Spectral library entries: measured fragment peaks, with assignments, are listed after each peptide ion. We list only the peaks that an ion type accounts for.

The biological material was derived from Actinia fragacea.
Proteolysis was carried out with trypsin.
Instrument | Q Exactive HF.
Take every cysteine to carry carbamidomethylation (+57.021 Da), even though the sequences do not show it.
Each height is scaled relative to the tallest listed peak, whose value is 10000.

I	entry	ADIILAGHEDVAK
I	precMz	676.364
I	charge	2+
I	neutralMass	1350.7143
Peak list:
x:110.071; height:1285; ion:imm(H)
x:129.065; height:1335; ion:internal AG
x:129.102; height:2207; ion:y1-H2O
x:130.086; height:1085; ion:y1-NH3
x:147.112; height:2455; ion:y1
x:187.070; height:1007; ion:b2
x:199.179; height:1750; ion:internal II-CO
x:201.122; height:1609; ion:y2-NH3
x:218.150; height:1091; ion:y2
x:227.174; height:1442; ion:internal II
x:229.117; height:2520; ion:internal DI
x:272.159; height:1342; ion:a3
x:300.154; height:10000; ion:b3
x:317.216; height:1339; ion:y3
x:342.201; height:1039; ion:internal DII
x:385.243; height:1411; ion:a4
x:413.237; height:3591; ion:b4
x:413.706; height:1289; ion:y8++
x:432.243; height:1180; ion:y4
x:470.246; height:1598; ion:y9++
x:543.275; height:1218; ion:y5-H2O
x:544.265; height:963; ion:y5-NH3
x:561.282; height:1743; ion:y5
x:698.338; height:1394; ion:y6
x:755.365; height:5361; ion:y7
x:826.401; height:9053; ion:y8
x:939.486; height:9976; ion:y9
x:1035.501; height:1488; ion:b10
x:1052.565; height:3687; ion:y10
Confidence: 99%

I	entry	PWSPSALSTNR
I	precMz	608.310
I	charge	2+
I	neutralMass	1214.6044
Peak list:
x:157.133; height:634; ion:internal AL-CO
x:159.076; height:679; ion:internal SA
x:159.091; height:1327; ion:imm(W)
x:175.118; height:1244; ion:y1
x:185.127; height:836; ion:internal AL
x:256.128; height:679; ion:internal PSA
x:256.143; height:4473; ion:a2
x:274.118; height:543; ion:internal WS
x:284.138; height:4941; ion:b2
x:371.170; height:2031; ion:b3
x:423.225; height:1057; ion:y8++
x:457.736; height:1153; ion:y9-H2O++
x:477.241; height:748; ion:y4
x:661.357; height:766; ion:y6
x:748.387; height:1131; ion:y7
x:845.444; height:9536; ion:y8
x:914.462; height:587; ion:y9-H2O
x:932.475; height:10000; ion:y9
x:1118.552; height:2308; ion:y10
Confidence: 99%

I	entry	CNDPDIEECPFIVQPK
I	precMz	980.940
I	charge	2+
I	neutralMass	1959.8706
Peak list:
x:129.102; height:1831; ion:y1-H2O
x:130.086; height:1535; ion:y1-NH3
x:133.043; height:6993; ion:a1
x:147.112; height:2384; ion:y1
x:213.086; height:3480; ion:internal DP
x:244.164; height:6633; ion:y2
x:258.054; height:1836; ion:b2-NH3
x:275.080; height:3205; ion:b2
x:354.212; height:2267; ion:y3-H2O
x:355.197; height:2937; ion:y3-NH3
x:372.223; height:3330; ion:y3
x:373.079; height:3666; ion:b3-NH3
x:390.106; height:10000; ion:b3
x:455.210; height:1154; ion:internal PDIE
x:471.291; height:3199; ion:y4
x:584.371; height:2463; ion:y5
x:585.158; height:1064; ion:b5-NH3
x:585.334; height:1458; ion:internal PFIVQ
x:602.185; height:1768; ion:b5
x:715.267; height:1722; ion:b6
x:744.279; height:1743; ion:internal PDIEEC
x:828.492; height:3430; ion:y7
x:988.520; height:3227; ion:y8
x:1117.562; height:3586; ion:y9
x:1246.610; height:7931; ion:y10
x:1359.681; height:1431; ion:y11
x:1474.724; height:1411; ion:y12
x:1571.769; height:5912; ion:y13
Confidence: 99%

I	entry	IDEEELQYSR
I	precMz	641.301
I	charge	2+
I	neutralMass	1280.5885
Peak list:
x:102.055; height:891; ion:imm(E)
x:136.075; height:1159; ion:imm(Y)
x:158.092; height:405; ion:y1-NH3
x:175.118; height:1960; ion:y1
x:201.122; height:2742; ion:a2
x:211.105; height:1617; ion:b2-H2O
x:229.117; height:5952; ion:b2
x:241.080; height:904; ion:internal EE-H2O
x:245.075; height:1428; ion:internal DE
x:259.091; height:1257; ion:internal EE
x:262.150; height:1156; ion:y2
x:358.158; height:1589; ion:b3
x:374.117; height:1088; ion:internal DEE
x:388.131; height:469; ion:internal EEE
x:425.212; height:3542; ion:y3
x:487.204; height:616; ion:b4
x:503.158; height:1125; ion:internal DEEE
x:535.261; height:627; ion:y4-H2O
x:553.271; height:4624; ion:y4
x:616.244; height:687; ion:b5
x:666.353; height:4465; ion:y5
x:795.396; height:5176; ion:y6
x:906.425; height:603; ion:y7-H2O
x:924.437; height:5347; ion:y7
x:1035.465; height:1571; ion:y8-H2O
x:1053.478; height:6958; ion:y8
x:1150.485; height:818; ion:y9-H2O
x:1168.505; height:10000; ion:y9
Confidence: 99%